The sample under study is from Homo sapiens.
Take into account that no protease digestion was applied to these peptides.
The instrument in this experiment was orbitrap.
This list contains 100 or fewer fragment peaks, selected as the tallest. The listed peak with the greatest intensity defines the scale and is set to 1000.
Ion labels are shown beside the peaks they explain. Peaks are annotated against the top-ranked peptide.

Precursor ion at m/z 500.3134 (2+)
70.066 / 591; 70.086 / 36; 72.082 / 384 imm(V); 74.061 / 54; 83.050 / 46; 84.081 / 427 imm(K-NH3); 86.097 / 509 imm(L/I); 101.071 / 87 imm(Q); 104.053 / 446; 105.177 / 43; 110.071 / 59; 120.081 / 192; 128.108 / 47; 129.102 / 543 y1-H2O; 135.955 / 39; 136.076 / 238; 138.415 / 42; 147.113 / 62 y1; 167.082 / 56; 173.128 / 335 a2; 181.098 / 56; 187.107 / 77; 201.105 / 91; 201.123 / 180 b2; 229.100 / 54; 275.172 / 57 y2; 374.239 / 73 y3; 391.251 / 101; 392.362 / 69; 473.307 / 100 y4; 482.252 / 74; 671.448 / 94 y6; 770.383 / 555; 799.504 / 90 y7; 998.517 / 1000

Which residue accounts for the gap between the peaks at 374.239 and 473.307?
Gap 99.068: valine (V), residue mass 99.068.

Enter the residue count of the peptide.
Residue count: 9.

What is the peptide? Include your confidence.
SIQVVVVQK
Confidence: secure, 99%
Runners-up: n/a

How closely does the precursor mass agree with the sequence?
The theoretical m/z is 500.3135, which gives an error of -0.2 ppm.